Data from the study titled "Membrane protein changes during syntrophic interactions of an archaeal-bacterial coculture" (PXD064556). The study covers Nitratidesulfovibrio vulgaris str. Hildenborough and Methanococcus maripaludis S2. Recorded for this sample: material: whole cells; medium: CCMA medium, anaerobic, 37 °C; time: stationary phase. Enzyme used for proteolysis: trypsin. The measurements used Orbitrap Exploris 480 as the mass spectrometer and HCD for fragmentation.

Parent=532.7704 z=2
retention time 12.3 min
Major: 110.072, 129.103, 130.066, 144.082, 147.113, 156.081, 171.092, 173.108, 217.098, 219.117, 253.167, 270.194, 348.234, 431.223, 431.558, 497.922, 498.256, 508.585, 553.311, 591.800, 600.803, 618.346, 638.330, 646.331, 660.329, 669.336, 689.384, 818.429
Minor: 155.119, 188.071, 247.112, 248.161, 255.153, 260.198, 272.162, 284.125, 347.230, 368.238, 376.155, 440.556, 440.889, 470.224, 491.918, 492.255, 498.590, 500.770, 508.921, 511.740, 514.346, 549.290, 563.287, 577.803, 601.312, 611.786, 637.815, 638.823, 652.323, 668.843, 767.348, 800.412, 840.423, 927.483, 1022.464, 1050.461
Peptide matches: {"M(ox)VEAGALETK": "low", "M(ox)VEAGAIETK": "low"}
The sequence fits with Ile and with Leu.
Measured neutral mass: 1063.526 Da
Labelled peaks (top candidate): 129.10 [y1-H2O], 147.11 [y1], 219.12 [a2], 247.11 [b2], 248.16 [y2], 272.16 [y5-H2O^2+], 376.16 [b3], 500.77 [precursor-CH4SO^2+], 618.35 [y6], 689.38 [y7], 800.41 [y8-H2O], 818.43 [y8]